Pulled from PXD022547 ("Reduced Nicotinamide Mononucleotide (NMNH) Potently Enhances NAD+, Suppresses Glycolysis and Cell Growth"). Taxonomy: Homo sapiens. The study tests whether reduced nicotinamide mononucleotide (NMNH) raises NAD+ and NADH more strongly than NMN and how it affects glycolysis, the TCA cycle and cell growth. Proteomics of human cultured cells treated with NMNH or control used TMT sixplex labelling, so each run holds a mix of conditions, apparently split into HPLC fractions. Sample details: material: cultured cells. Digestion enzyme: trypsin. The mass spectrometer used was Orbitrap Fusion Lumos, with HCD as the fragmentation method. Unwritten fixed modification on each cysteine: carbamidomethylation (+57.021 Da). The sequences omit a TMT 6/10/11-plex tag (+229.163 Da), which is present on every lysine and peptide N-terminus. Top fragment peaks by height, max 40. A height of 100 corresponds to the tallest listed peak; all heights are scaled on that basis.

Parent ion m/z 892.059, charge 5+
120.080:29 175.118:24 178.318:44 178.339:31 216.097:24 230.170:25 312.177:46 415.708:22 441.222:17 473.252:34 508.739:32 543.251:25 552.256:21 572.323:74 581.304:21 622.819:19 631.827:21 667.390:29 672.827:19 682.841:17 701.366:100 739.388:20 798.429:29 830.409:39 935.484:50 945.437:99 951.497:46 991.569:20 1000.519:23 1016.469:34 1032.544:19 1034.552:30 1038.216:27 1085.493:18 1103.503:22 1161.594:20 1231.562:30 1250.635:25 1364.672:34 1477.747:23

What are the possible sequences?
AGDVEEDASQLIFPKEFETAETLLNSEVHMLLEHR
Conf.: firm, 99%
Competing matches: -

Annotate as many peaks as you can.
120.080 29 imm F
175.118 24 y1
178.318 44 ?
178.339 31 ?
216.097 24 internal-SQ
230.170 25 whole tag
312.177 46 y2
415.708 22 ?
441.222 17 y3
473.252 34 b3
508.739 32 ?
543.251 25 ?
552.256 21 ?
572.323 74 b4
581.304 21 ?
622.819 19 ?
631.827 21 ?
667.390 29 y5
672.827 19 ?
682.841 17 y11++
701.366 100 b5
739.388 20 y12++
798.429 29 y6
830.409 39 b6
935.484 50 y7
945.437 99 b7
951.497 46 y22+++
991.569 20 ?
1000.519 23 y23+++
1016.469 34 b8
1032.544 19 ?
1034.552 30 y8
1038.216 27 y24+++
1085.493 18 b9-H2O
1103.503 22 b9
1161.594 20 ?
1231.562 30 b10
1250.635 25 y10
1364.672 34 y11
1477.747 23 y12